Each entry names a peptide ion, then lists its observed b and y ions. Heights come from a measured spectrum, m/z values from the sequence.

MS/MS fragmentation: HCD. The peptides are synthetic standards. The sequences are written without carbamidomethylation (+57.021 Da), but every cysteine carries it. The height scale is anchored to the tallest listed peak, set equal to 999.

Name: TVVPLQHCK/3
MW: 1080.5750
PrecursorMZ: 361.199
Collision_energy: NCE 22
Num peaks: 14
147.113 20 y1
201.123 240 b2
222.605 5 y3^2
300.192 16 b3
307.143 33 y2
343.176 17 y5^2
391.703 999 y6^2
397.245 10 b4
441.237 959 y7^2
444.202 40 y3
490.771 42 y8^2
572.261 45 y4
685.345 63 y5
782.398 122 y6

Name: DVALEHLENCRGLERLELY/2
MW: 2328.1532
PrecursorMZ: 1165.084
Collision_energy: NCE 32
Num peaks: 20
215.103 55 b2
286.140 205 b3
399.224 63 b4
665.325 122 b6
693.393 196 y5
711.862 63 y11^2
754.370 42 b13^2
778.409 69 b7
822.436 38 y6
896.942 110 b15^2
901.454 526 y14^2
907.452 164 b8
953.484 56 b16^2
965.976 91 y15^2
992.541 128 y8
1018.005 341 b17^2
1022.518 66 y16^2
1058.036 59 y17^2
1074.547 114 b18^2
1107.570 999 y18^2

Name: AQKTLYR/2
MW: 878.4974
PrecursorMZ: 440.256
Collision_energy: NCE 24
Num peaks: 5
175.119 11 y1
200.103 879 b2
340.708 25 y5^2
404.737 35 y6^2
680.409 999 y5

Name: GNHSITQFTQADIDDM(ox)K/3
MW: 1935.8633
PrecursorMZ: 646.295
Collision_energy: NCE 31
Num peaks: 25
147.113 367 y1
294.148 658 y2
305.651 33 b6^2
309.131 153 b3
369.680 94 b7^2
396.163 270 b4
409.175 347 y3
443.214 109 b8^2
493.738 162 b9^2
509.247 217 b5
524.202 521 y4
526.732 33 y9^2
557.767 44 b10^2
593.286 226 b11^2
610.294 277 b6
637.286 557 y5
738.353 584 b7
752.313 789 y6
822.368 42 b15^2
823.350 999 y7
885.421 300 b8
951.409 282 y8
986.469 115 b9
1052.456 257 y9
1199.525 52 y10

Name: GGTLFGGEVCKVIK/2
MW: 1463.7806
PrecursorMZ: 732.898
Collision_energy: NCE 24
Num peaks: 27
147.113 187 y1
216.098 160 b3
260.197 169 y2
329.182 202 b4
359.265 75 y3
476.250 155 b5
487.360 28 y4
495.276 48 y9^2
533.272 14 b6
553.769 21 b11^2
568.810 403 y10^2
603.303 76 b12^2
625.352 252 y11^2
647.391 87 y5
659.845 44 b13^2
675.876 117 y12^2
719.336 25 b8
746.459 109 y6
818.404 27 b9
875.502 81 y7
932.523 199 y8
978.435 18 b10
989.545 999 y9
1106.530 46 b11
1136.613 593 y10
1205.598 186 b12
1318.682 169 b13

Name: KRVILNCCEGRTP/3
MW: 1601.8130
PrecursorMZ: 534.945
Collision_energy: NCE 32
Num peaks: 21
116.071 652 y1
217.118 101 y2
305.724 116 b5^2
360.161 137 y6^2
362.745 245 b6^2
373.219 50 y3
384.272 57 b3
430.241 867 y4
440.176 337 y7^2
442.760 262 b7^2
497.356 272 b4
522.776 82 b8^2
559.283 999 y5
587.297 78 b9^2
610.440 429 b5
693.858 103 b11^2
719.314 997 y6
724.483 427 b6
744.382 115 b12^2
879.345 393 y7
993.388 86 y8

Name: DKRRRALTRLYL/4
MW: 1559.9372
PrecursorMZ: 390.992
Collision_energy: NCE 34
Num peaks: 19
132.102 908 y1
238.149 111 b5^3
244.129 52 b2
261.828 60 b6^3
278.669 48 b4^2
295.165 224 y2
299.523 31 b7^3
335.878 37 y8^3
356.720 54 b5^2
385.239 999 b9^3
387.912 116 y9^3
422.934 195 b10^3
425.263 124 y7^2
439.946 165 y10^3
499.304 121 b8^2
564.350 60 y4
665.398 102 y5
778.482 75 y6
849.519 63 y7

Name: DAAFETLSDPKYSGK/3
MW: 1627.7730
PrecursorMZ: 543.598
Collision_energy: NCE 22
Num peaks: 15
187.071 350 b2
258.108 191 b3
340.192 97 y6^2
397.706 11 y7^2
405.177 28 b4
441.222 21 y8^2
497.764 45 y9^2
548.288 182 y10^2
612.809 490 y11^2
679.377 64 y6
686.343 810 y12^2
721.862 999 y13^2
794.404 8 y7
881.436 38 y8
1095.568 10 y10

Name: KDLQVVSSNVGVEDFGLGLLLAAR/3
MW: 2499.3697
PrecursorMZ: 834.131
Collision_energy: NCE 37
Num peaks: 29
175.119 255 y1
244.129 65 b2
246.156 132 y2
317.193 258 y3
357.213 34 b3
430.277 282 y4
485.272 89 b4
486.261 26 b9^2
535.796 55 b10^2
543.361 324 y5
564.306 29 b11^2
584.340 255 b5
656.445 197 y6
683.409 265 b6
713.467 999 y7
770.441 48 b7
826.551 220 y8
857.473 60 b8
883.572 738 y9
971.516 253 b9
1030.641 331 y10
1070.584 123 b10
1092.599 30 b21^2
1127.605 194 b11
1145.668 297 y11
1226.674 37 b12
1274.710 276 y12
1373.779 33 y13
1430.800 117 y14